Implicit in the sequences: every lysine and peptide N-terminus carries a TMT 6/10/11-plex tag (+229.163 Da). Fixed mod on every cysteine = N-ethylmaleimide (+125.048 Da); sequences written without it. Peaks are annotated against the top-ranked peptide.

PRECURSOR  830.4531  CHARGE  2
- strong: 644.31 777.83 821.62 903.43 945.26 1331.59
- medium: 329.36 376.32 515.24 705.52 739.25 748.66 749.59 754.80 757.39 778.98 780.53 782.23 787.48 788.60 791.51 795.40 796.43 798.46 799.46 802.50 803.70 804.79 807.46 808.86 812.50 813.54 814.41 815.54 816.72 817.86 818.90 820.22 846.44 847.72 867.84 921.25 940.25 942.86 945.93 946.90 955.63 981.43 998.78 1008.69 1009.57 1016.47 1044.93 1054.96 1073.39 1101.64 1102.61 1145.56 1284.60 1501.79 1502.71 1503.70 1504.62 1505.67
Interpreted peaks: 376.32 y(1) +K | 846.44 y(5) | 903.43 y(6) +G | 1016.47 y(7) +L | 1145.56 y(8) +E | 1331.59 y(9) +W | 515.24 b(2) +VW | 644.31 b(3) +E | 757.39 b(4) +L | 814.41 b(5) +G | 1284.60 b(9) | 739.25 b(4)-18 | 821.62 precursor-18(2+)
Best hit: VWELGGCANK
Probability correct: 99%
Share of listed intensity explained: 26%; Protein: Signal recognition particle receptor subunit alpha (Srpra, Q9DBG7); Location: 246-255

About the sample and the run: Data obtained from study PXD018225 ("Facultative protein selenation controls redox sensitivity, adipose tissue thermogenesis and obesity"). Species: Mus musculus. Digestion was done with trypsin. Peptides were fragmented with CID and the spectra were recorded on LTQ Orbitrap Velos. Expect fragment mass errors of up to 0.5 m/z.